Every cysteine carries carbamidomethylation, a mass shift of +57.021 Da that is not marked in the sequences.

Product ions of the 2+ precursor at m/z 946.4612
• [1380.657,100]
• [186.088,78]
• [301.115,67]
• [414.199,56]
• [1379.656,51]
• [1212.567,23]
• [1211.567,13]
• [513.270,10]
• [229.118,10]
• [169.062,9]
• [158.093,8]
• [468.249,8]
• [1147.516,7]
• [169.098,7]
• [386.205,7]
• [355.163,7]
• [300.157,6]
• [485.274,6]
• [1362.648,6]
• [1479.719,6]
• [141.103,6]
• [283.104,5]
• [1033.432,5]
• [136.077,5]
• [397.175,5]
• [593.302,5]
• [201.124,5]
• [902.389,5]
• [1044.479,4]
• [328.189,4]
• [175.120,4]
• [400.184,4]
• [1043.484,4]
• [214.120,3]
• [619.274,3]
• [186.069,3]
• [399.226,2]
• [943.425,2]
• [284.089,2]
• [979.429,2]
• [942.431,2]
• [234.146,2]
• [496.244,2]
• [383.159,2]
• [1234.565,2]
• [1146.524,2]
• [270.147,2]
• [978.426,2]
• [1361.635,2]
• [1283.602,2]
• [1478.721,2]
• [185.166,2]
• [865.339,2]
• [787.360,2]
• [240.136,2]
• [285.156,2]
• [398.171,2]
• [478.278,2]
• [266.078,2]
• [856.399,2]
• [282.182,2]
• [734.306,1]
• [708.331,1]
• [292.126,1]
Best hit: NADLVPAPATSFDDMISK [very strong, 99%]
Modified residues: none
Elemental formula: C82H130N20O29S
Calculated mass: 1890.9033 Da
Precursor error: +2.4 ppm
Explained intensity: 65%
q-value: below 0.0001
Neutral mass: 1890.908 Da
Residues whose order the peaks leave open: N1-A2, P6-A7, P8-A9, S11-F12, M15-I16, S17-K18
Annotated peaks: 186.088 = b2, 301.115 = b3, 414.199 = b4, 1379.656 = y13, 1211.567 = y11, 513.270 = b5, 229.118 = int(DL), 169.062 = b2-NH3, 158.093 = a2, 169.098 = int(PA), 386.205 = a4, 300.157 = int(ADL), 485.274 = a5, 1362.648 = y13-NH3, 141.103 = int(PA-CO), 283.104 = b3-H2O, 397.175 = b4-NH3, 593.302 = y5, 201.124 = int(IS), 1044.479 = y9 M+1, 328.189 = int(DLV), 1043.484 = y9, 619.274 = int(PATSFD), 399.226 = int(ADLV), 284.089 = b3-NH3, 942.431 = y8, 234.146 = y2, 496.244 = b5-NH3, 270.147 = int(PAT), 1361.635 = y13-H2O, 1478.721 = y14, 240.136 = int(APA), 478.278 = y4, 708.331 = y6

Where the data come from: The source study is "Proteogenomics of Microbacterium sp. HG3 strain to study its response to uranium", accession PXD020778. The specimen is from Microbacterium sp. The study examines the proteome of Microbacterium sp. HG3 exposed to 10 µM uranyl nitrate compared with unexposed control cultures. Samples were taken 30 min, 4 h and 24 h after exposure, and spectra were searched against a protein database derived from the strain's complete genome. Experimental condition: strain: HG3. The digest was prepared with trypsin. The experiment used Q Exactive HF as its mass spectrometer.